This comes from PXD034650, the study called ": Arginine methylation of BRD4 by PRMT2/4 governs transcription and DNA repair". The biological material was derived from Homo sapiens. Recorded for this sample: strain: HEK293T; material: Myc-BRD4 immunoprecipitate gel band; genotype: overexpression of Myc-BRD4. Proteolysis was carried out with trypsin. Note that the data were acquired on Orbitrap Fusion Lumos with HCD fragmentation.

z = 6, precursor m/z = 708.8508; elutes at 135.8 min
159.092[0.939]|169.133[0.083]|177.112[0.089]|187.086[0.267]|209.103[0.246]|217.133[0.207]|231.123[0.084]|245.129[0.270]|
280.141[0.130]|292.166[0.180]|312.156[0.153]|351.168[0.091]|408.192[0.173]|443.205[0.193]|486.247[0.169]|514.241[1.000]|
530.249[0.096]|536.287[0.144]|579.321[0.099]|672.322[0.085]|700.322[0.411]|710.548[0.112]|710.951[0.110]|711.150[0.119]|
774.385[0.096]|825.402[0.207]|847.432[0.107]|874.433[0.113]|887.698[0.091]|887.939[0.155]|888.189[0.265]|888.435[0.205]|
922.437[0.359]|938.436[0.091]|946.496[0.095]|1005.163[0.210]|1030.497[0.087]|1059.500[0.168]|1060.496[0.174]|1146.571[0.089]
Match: HAAYAWPFYKPVDVEALGLHDYC(cam)DIIKHPM(ox)DMSTIK
Confidence: low, 40%
Next best: HAAYAWPFYKPVDVEALGLH(ox)DYC(cam)DIIKHPMDMSTIK, low, 40%; HAAYAWPFYKPVDVEALGLHDYC(cam)DIIKHPMDM(ox)STIK, very low, 5%
Taxon: Homo sapiens
Observed mass: 4247.061 Da
Assigned peaks, assuming the first:
159.092[0.939] = Imm-W|169.133[0.083] = n/a|177.112[0.089] = n/a|187.086[0.267] = n/a|209.103[0.246] = b2|217.133[0.207] = int(PF-CO)|231.123[0.084] = n/a|245.129[0.270] = int(PF)|
280.141[0.130] = b3|292.166[0.180] = int(YK)|312.156[0.153] = int(PVD)|351.168[0.091] = n/a|408.192[0.173] = int(PFY)|443.205[0.193] = b4|486.247[0.169] = a5|514.241[1.000] = b5|
530.249[0.096] = n/a|536.287[0.144] = int(PFYK)|579.321[0.099] = y5|672.322[0.085] = n/a|700.322[0.411] = b6|710.548[0.112] = n/a|710.951[0.110] = n/a|711.150[0.119] = n/a|
774.385[0.096] = n/a|825.402[0.207] = y21 3+|847.432[0.107] = n/a|874.433[0.113] = y8-CH4SO|887.698[0.091] = n/a|887.939[0.155] = b15 2+|888.189[0.265] = n/a|888.435[0.205] = b15 2+ isotope|
922.437[0.359] = n/a|938.436[0.091] = y8|946.496[0.095] = n/a|1005.163[0.210] = y26 3+|1030.497[0.087] = n/a|1059.500[0.168] = n/a|1060.496[0.174] = y17 2+|1146.571[0.089] = n/a